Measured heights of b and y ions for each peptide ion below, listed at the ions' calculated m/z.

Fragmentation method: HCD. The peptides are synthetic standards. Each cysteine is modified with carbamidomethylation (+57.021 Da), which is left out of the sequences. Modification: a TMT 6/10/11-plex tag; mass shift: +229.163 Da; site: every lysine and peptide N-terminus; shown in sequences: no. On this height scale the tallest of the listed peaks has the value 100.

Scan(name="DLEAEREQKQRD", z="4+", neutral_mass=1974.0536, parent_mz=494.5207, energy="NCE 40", moz=[134.045, 345.197, 396.893, 418.204, 452.264, 458.281, 463.586, 472.256, 516.785, 544.295, 562.646, 587.324, 600.807, 658.361, 759.397, 787.404], abundance=[20, 89, 18, 15, 11, 82, 65, 13, 31, 60, 38, 100, 13, 27, 14, 12], assignment=["y1", "b1", "y7+++", "y3", "y5++", "b2", "y9+++", "b6++", "y6++", "y11+++", "b10+++", "b3", "b8++", "b4", "y10++", "b5"])

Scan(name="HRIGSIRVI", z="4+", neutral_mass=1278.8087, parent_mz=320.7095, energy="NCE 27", moz=[132.102, 175.115, 231.817, 260.827, 262.169, 347.222, 350.556, 383.579, 387.271, 390.738, 447.280, 457.301, 500.355, 525.330], abundance=[4, 1, 1, 1, 8, 10, 100, 2, 28, 19, 9, 1, 4, 2], assignment=["y1", "b2+++", "b4+++", "b5+++", "b2++", "b4++", "b7+++", "b8+++", "y3", "b5++", "b6++", "y8++", "y4", "b7++"])

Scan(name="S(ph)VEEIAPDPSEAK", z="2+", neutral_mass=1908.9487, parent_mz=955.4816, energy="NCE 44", moz=[376.276, 397.169, 447.313, 576.355, 625.280, 663.387, 754.322, 760.440, 867.406, 875.467, 972.520, 1043.557], abundance=[68, 36, 59, 17, 12, 14, 15, 100, 3, 2, 8, 4], assignment=["y1", "b1", "y2", "y3", "b3", "y4", "b4", "y5", "b5", "y6", "y7", "y8"])

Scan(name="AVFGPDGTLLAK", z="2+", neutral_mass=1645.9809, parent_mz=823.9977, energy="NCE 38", moz=[301.207, 376.276, 400.276, 447.313, 522.319, 547.344, 560.397, 604.366, 673.481, 774.529, 816.445, 831.550, 873.467, 974.514, 1043.630, 1087.599, 1100.651, 1200.683, 1247.720, 1271.720, 1346.788], abundance=[100, 51, 97, 46, 1, 46, 32, 30, 15, 5, 32, 40, 4, 12, 15, 9, 22, 9, 16, 4, 5], assignment=["b1", "y1", "b2", "y2", "y8++", "b3", "y3", "b4", "y4", "y5", "b6", "y6", "b7", "b8", "y8", "b9", "y9", "b10", "y10", "b11", "y11"])

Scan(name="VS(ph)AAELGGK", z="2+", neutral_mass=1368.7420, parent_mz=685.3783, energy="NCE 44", moz=[329.239, 376.276, 433.297, 490.319, 496.237, 567.274, 603.403, 638.311, 732.445, 803.482, 874.520], abundance=[76, 49, 40, 100, 5, 4, 63, 5, 24, 20, 12], assignment=["b1", "y1", "y2", "y3", "b2", "b3", "y4", "b4", "y5", "y6", "y7"])

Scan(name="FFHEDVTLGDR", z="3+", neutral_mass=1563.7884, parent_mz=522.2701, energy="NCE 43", moz=[175.119, 290.146, 331.187, 347.167, 377.239, 395.708, 453.221, 460.251, 521.252, 524.307, 561.299, 660.367, 661.366, 775.394, 904.437, 905.435], abundance=[54, 3, 24, 18, 93, 12, 34, 16, 1, 100, 22, 13, 16, 8, 4, 5], assignment=["y1", "y2", "b3++", "y3", "b1", "b4++", "b5++", "y4", "y9++", "b2", "y5", "y6", "b3", "y7", "y8", "b5"])

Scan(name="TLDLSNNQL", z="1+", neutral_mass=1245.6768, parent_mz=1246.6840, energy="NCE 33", moz=[331.218, 444.302, 559.329, 672.413, 759.445, 873.488, 987.531, 1115.589], abundance=[18, 16, 100, 31, 23, 19, 20, 16], assignment=["b1", "b2", "b3", "b4", "b5", "b6", "b7", "b8"])

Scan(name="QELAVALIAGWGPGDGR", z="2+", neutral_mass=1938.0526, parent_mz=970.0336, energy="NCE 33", moz=[175.119, 232.140, 347.167, 358.229, 401.186, 404.189, 487.271, 501.242, 558.263, 600.355, 671.393, 744.342, 770.461, 801.364, 841.498, 872.401, 954.582, 985.485, 1067.666, 1098.569, 1138.703, 1169.606, 1195.725, 1268.675, 1339.712, 1381.804, 1438.826, 1452.796, 1581.838, 1707.927], abundance=[9, 100, 2, 33, 1, 1, 60, 10, 14, 43, 63, 5, 47, 15, 54, 24, 45, 17, 24, 19, 14, 38, 10, 24, 33, 3, 5, 23, 21, 8], assignment=["y1", "y2", "y3", "b1", "y8++", "y4", "b2", "y5", "y6", "b3", "b4", "y7", "b5", "y8", "b6", "y9", "b7", "y10", "b8", "y11", "b9", "y12", "b10", "y13", "y14", "b11", "b12", "y15", "y16", "b15"])